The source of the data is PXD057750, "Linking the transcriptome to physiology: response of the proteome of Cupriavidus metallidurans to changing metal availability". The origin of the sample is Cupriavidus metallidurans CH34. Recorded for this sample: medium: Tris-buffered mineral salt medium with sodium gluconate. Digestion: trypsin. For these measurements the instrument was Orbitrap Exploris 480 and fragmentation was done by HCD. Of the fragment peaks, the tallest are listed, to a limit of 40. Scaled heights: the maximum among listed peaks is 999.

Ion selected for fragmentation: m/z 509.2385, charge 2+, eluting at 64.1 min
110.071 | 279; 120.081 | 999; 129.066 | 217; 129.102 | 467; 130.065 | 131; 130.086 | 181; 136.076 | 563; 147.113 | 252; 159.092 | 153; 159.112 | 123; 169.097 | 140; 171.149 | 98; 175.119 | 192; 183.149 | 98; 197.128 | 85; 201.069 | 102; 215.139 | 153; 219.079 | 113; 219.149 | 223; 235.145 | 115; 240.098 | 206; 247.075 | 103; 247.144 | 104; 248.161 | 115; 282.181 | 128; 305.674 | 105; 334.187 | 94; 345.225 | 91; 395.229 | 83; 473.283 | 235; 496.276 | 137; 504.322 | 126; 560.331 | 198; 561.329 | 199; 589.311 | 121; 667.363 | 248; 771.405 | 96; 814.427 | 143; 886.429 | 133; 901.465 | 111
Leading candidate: MDFQTFTK
Confidence in the match: high, 99%
Lower-ranked matches: -
PTMs: none | Elemental formula: C46H68N10O14S | Precursor error: -1.2 ppm | Bonds covered: 6 of 7 | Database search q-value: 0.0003 | Protein: Carboxymuconolactone decarboxylase-like domain-containing protein (Rmet_3440, Q1LHR4) | Observed mass: 1016.462 Da | Residues the ladder does not order: F3-Q4
Peak labels:
120.081,imm. F
129.102,y1-H2O
130.086,y1-NH3
147.113,y1
219.079,a2
247.075,b2
248.161,y2
395.229,y3
496.276,y4
771.405,y6
886.429,y7
Probably co-isolated: KVYLINQNYSFGHQVAR, charge 4, m/z 510.02; its peaks: y1 175.119, y3 345.225, y4 473.283, b4 504.322, y6 667.363, y7 814.427, y8 901.465